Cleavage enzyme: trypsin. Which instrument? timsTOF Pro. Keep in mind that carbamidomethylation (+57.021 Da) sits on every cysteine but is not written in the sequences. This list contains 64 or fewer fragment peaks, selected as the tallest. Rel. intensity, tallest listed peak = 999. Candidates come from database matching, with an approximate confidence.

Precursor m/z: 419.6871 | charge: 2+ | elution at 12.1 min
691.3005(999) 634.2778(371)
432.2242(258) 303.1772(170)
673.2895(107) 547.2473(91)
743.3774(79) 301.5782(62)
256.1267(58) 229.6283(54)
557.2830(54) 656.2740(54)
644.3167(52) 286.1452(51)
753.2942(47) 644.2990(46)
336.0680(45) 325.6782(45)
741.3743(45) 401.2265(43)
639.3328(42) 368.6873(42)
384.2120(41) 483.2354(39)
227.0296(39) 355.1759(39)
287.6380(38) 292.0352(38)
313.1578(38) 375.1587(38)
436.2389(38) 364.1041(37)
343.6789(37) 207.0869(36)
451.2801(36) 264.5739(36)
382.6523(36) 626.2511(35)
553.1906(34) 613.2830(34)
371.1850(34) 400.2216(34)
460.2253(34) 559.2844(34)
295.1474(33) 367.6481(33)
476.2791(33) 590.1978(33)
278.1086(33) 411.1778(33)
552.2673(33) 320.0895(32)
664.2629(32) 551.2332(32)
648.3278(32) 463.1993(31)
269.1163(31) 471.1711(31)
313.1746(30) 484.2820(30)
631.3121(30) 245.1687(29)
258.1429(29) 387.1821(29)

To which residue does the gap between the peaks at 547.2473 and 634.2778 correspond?
Observed difference: 87.0305. Matching residue: serine (S). Residue mass: 87.0320.

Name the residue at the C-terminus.
Arginine, written R.

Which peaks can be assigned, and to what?
m/z 303.1772: y2 +QR
m/z 432.2242: y3 +E
m/z 547.2473: y4 +D
m/z 634.2778: y5 +S
m/z 691.3005: y6 +G
m/z 664.2629: b6
m/z 673.2895: y6-H2O
m/z 411.1778: p-NH3^2

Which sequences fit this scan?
{"FGSDEQR": "almost certain, 99%"}